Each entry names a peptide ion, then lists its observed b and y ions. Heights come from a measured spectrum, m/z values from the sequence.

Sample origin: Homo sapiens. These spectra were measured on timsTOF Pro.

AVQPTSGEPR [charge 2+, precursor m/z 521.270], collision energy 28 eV
- 272.172 (52) = y2
- 299.171 (23) = b3
- 458.236 (18) = y4
- 545.268 (30) = y5
- 646.315 (23) = y6
- 743.368 (100) = y7
- 871.427 (23) = y8

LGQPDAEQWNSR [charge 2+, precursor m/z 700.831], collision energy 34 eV
- 562.273 (100) = y4
- 690.332 (55) = y5
- 819.374 (69) = y6
- 890.411 (61) = y7
- 1005.438 (41) = y8
- 1102.491 (73) = y9

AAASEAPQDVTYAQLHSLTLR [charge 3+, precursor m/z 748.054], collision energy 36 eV
- 430.193 (100) = b5
- 519.806 (64) = y9^2+
- 589.367 (37) = y5
- 726.342 (67) = b8
- 726.426 (41) = y6
- 871.465 (31) = y15^2+
- 906.984 (46) = y16^2+
- 940.437 (39) = b10
- 967.568 (37) = y8
- 971.505 (34) = y17^2+
- 1038.605 (51) = y9
- 1201.669 (32) = y10
- 1302.716 (17) = y11

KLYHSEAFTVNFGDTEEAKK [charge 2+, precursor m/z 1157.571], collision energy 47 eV
- 542.309 (100) = b4
- 705.378 (41) = y6
- 758.383 (29) = b6
- 877.426 (39) = y8
- 1138.537 (39) = y10